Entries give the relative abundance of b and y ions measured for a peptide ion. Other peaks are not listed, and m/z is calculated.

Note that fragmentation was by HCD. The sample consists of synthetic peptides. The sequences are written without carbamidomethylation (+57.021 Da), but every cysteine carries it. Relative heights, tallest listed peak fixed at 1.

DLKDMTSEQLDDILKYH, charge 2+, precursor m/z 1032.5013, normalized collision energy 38
-----
156.077|1.000 = y1
229.118|0.090 = b2
319.140|0.430 = y2
357.213|0.090 = b3
447.235|0.190 = y3
472.240|0.320 = b4
560.319|0.100 = y4
603.281|0.080 = b5
673.403|0.040 = y5
704.328|0.050 = b6
788.430|0.030 = y6
791.360|0.020 = b7
920.403|0.040 = b8
1016.541|0.020 = y8
1276.573|0.040 = b11
1360.674|0.020 = y11
-----

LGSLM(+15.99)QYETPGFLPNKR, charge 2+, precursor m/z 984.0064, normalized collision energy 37
-----
171.113|0.110 = b2
175.119|0.390 = y1
258.145|0.300 = b3
303.214|0.070 = y2
371.229|0.040 = b4
417.257|0.050 = y3
464.772|0.020 = y8 2+
514.310|0.670 = y4
518.264|0.030 = b5
627.394|0.180 = y5
646.323|0.020 = b6
774.462|0.050 = y6
809.386|0.020 = b7
831.484|0.090 = y7
855.438|0.010 = y14 2+
928.536|1.000 = y8
1029.584|0.370 = y9
1158.627|0.330 = y10
1321.690|0.280 = y11
1449.749|0.130 = y12
1596.784|0.010 = y13
-----

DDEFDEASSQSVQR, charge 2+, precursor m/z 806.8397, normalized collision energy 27
-----
175.119|0.130 = y1
231.061|0.360 = b2
303.178|0.220 = y2
360.104|0.680 = b3
402.246|0.110 = y3
489.278|0.320 = y4
507.172|0.170 = b4
617.337|0.160 = y5
622.199|0.120 = b5
627.291|0.040 = y11 2+
691.813|0.020 = y12 2+
704.369|0.460 = y6
751.242|0.110 = b6
791.401|1.000 = y7
822.279|0.110 = b7
862.438|0.750 = y8
909.311|0.060 = b8
991.480|0.390 = y9
1106.507|0.720 = y10
1253.576|0.260 = y11
1382.618|0.010 = y12
-----

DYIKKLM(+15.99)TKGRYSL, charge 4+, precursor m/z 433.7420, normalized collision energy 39
-----
132.102|0.630 = y1
219.134|0.110 = y2
279.098|0.240 = b2
362.211|0.060 = y6 2+
412.735|0.120 = y7 2+
447.595|0.080 = y11 3+
454.749|0.150 = b7 2+
486.253|0.240 = y8 2+
542.795|0.210 = y9 2+
595.320|1.000 = y5
606.842|0.540 = y10 2+
670.890|0.540 = y11 2+
723.415|0.350 = y6
824.462|0.360 = y7
908.491|0.290 = b7
971.498|0.140 = y8
1084.582|0.060 = y9
-----

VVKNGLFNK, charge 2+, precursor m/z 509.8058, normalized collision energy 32
-----
147.113|0.350 = y1
199.144|0.260 = b2
261.156|0.280 = y2
327.239|0.020 = b3
408.224|0.230 = y3
410.737|0.670 = y7 2+
441.282|0.060 = b4
460.272|0.350 = y8 2+
521.308|0.040 = y4
578.330|0.240 = y5
611.388|0.030 = b6
692.373|0.750 = y6
758.456|0.050 = b7
820.468|1.000 = y7
872.499|0.030 = b8
919.536|0.120 = y8
-----

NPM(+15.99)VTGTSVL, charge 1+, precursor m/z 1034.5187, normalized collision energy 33
-----
212.103|0.430 = b2
231.170|0.030 = y2
359.138|1.000 = b3
458.207|0.520 = b4
559.254|0.190 = b5
577.319|0.040 = y6
616.276|0.070 = b6
676.388|0.020 = y7
717.324|0.100 = b7
804.356|0.050 = b8
920.476|0.070 = y9
-----

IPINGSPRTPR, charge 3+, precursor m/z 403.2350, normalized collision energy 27
-----
175.119|0.030 = y1
211.144|0.060 = b2
385.717|0.040 = y7 2+
442.738|0.490 = y8 2+
499.281|0.540 = y9 2+
547.807|1.000 = y10 2+
-----

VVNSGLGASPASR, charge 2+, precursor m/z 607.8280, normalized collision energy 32
-----
175.119|0.040 = y1
199.144|0.260 = b2
262.151|0.010 = y2
313.187|0.120 = b3
400.219|0.030 = b4
430.241|0.180 = y4
457.241|0.040 = b5
517.273|0.230 = y5
570.325|0.010 = b6
588.310|0.150 = y6
645.331|1.000 = y7
758.416|0.230 = y8
815.437|0.370 = y9
902.469|0.280 = y10
1016.512|0.460 = y11
1115.580|0.020 = y12
-----